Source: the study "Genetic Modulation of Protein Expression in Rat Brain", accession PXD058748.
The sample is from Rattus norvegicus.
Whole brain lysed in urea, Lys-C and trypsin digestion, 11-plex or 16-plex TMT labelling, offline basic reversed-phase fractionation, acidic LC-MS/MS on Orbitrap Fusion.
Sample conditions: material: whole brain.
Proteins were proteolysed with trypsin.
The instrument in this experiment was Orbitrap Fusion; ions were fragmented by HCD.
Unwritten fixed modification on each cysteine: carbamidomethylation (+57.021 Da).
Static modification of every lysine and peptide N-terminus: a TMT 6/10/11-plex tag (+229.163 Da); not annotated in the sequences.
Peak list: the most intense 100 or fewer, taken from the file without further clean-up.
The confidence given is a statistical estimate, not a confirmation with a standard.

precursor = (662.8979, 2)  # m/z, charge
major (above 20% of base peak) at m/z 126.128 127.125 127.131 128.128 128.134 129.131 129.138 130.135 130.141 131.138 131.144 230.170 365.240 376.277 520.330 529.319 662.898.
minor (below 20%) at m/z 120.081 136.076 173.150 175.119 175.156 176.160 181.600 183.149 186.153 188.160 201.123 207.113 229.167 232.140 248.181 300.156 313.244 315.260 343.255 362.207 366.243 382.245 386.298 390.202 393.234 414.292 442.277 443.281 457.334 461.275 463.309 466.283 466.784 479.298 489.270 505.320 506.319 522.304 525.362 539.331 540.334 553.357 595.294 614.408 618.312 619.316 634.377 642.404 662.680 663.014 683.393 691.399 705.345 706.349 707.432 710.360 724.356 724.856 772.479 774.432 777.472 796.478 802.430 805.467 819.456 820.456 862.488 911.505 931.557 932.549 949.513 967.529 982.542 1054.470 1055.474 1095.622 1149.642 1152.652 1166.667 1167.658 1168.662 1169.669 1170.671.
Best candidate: LADLYGSK
Assignment confidence: very strong
Other contenders: n/a
Molecular formula: C55[13C]8H103N11[15N]2O17 | Calculated mass: 1323.7804 Da | Bond coverage: 7 of 7 | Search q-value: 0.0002 | Protein: Cadherin 11 (Cdh11, F1MAH6) | Position in protein: 782-789 | Order not shown by the fragments: none
Interpreted peaks: 376.277 is y1; 463.309 is y2; 520.330 is y3; 683.393 is y4; 796.478 is y5; 911.505 is y6; 982.542 is y7; 343.255 is b1; 414.292 is b2; 529.319 is b3; 642.404 is b4; 805.467 is b5; 862.488 is b6; 949.513 is b7; 315.260 is a1; 386.298 is a2; 614.408 is a4; 777.472 is a5; 662.898 is precursor++; 300.156 is internal ADL; 136.076 is immonium Y; 230.170 is intact tag; 126.128 is reporter ion; 127.125 is reporter ion; 127.131 is reporter ion; 128.128 is reporter ion; 128.134 is reporter ion; 129.131 is reporter ion; 129.138 is reporter ion; 130.135 is reporter ion; 130.141 is reporter ion; 131.138 is reporter ion; 131.144 is reporter ion